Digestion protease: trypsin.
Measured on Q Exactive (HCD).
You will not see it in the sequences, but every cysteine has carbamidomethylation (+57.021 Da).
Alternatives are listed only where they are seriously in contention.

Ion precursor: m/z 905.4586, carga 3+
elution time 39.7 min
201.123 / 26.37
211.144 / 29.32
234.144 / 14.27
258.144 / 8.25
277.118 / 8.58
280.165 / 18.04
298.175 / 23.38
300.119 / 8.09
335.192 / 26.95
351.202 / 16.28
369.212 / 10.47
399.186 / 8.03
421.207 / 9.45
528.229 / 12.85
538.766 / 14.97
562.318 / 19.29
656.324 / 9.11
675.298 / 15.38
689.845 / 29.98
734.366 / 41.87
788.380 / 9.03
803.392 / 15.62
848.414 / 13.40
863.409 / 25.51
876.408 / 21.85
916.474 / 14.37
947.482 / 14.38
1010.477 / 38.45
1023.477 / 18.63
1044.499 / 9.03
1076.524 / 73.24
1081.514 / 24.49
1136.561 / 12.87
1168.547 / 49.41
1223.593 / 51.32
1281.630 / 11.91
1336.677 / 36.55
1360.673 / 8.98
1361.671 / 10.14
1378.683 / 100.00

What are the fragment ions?
234.144 y(2) +SK, 335.192 y(3) +T, 562.318 y(5) +NI, 734.366 y(7) +GD, 863.409 y(8) +E, 1010.477 y(9) +F, 1081.514 y(10) +A, 1168.547 y(11) +S, 1281.630 y(12) +L, 1378.683 y(13) +P, 689.845 y(13)++, 201.123 b(2) +TV, 258.144 b(3) +G, 421.207 b(4) +Y, 848.414 b(8), 947.482 b(9) +V, 1076.524 b(10) +E, 538.766 b(10)++, 1223.593 b(11) +F, 1336.677 b(12) +I, 1360.673 y(13)-H2O, 211.144 int(IP), 277.118 int(EF), 280.165 int(PLS-H2O), 298.175 int(PLS), 300.119 int(PSD), 369.212 int(PLSA), 399.186 int(PSDV), 528.229 int(PSDVE), 675.298 int(PSDVEF), 1361.671 y(13)-H2O iso1

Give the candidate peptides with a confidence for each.
- TVGYKPSDVEFIPLSAFEGDNITSK (confidence 0.99)

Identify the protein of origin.
Elongation factor 1-alpha (tuf, O27132, Methanothermobacter thermautotrophicus), residues 161 to 185.

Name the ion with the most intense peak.
The peak at m/z 1378.683 is y(13): the last 13 residues (PLSAFEGDNITSK), charge 1+.

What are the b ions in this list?
b2, b3, b4, b8, b9, b10, b11 and b12.

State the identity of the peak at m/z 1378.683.
m/z 1378.683 is y(13): the last 13 residues (PLSAFEGDNITSK), charge 1+.